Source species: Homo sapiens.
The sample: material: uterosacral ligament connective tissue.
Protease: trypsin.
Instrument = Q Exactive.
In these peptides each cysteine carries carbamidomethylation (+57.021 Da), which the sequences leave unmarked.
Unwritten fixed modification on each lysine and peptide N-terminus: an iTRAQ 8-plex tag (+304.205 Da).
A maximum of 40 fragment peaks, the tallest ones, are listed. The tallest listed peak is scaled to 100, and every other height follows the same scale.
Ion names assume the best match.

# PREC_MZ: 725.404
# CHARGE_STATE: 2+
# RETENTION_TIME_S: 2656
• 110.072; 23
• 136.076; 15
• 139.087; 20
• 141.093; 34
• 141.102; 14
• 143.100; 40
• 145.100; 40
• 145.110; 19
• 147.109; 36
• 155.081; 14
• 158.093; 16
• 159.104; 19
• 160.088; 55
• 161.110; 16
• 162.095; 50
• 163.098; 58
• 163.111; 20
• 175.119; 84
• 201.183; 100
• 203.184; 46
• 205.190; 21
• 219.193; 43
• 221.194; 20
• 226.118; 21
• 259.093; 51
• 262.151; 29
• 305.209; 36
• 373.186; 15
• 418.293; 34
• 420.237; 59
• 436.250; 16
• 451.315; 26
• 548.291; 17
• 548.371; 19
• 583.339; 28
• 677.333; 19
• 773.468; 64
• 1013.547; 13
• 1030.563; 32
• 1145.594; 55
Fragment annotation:
- y1, 175.119
- y7, 773.468
- b1, 420.237
- b8-NH3, 1145.594
- whole tag, 305.209
- y9, 1030.563
- internal PGA, 226.118
- b3, 677.333
- b2, 548.291
- y1-NH3, 158.093
- internal PGAF, 373.186
- y9-NH3, 1013.547
Call: DQEPGAFIIR
Estimated confidence: 0.90
Molecular formula: C58[13C]7H104N17[15N]O19; Calculated mass: 1448.7930 Da; Matched intensity: 32%; Cleavages seen: 4 of 9; Source protein: Tensin-1 (TNS1, Q9HBL0); Species: Homo sapiens; Precursor neutral mass: 1448.793 Da; Residues the ladder does not order: P4-I9